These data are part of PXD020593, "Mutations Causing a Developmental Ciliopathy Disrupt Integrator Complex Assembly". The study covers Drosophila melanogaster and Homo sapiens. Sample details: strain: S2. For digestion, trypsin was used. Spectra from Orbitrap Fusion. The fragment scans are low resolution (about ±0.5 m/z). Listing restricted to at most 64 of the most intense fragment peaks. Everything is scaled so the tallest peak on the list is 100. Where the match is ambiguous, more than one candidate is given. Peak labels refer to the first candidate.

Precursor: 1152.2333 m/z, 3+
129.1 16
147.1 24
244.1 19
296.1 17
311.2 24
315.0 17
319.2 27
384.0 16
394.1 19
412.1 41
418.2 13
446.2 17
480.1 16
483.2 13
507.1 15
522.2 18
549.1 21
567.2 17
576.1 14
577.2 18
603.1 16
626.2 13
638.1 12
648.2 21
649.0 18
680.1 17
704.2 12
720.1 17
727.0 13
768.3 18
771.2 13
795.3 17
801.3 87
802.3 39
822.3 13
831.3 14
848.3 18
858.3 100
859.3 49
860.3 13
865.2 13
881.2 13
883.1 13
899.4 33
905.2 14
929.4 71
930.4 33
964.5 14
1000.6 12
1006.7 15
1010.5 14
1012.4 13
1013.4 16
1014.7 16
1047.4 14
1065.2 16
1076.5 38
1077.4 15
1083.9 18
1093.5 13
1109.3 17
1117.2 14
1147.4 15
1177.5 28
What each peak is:
147.1 → y1 +K
319.2 → y3 +TA
418.2 → y4 +V
704.2 → y8
801.3 → y9 +P
858.3 → y10 +G
929.4 → y11 +A
1076.5 → y12 +F
1177.5 → y13 +T
480.1 → b4
567.2 → b5 +S
795.3 → b7 +VE
1047.4 → b19^2
129.1 → y1-H2O
549.1 → b5-H2O
648.2 → b6-H2O
802.3 → y9 M+1
859.3 → y10 M+1
930.4 → y11 M+1
1077.4 → y12 M+1
Sequences that fit:
* SDYNSVESFGC(cam)PLPVVVNEALTFAGPGAGTVTAK (90%)
Elemental formula: C153H236N38O51S | Monoisotopic mass: 3453.6762 Da | Share of listed intensity explained: 48% | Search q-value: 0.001 | Species: Drosophila melanogaster | Residues whose order the peaks leave open: S1-N4, V6-E7, S8-E19, A20-L21, G27-T30, T32-A33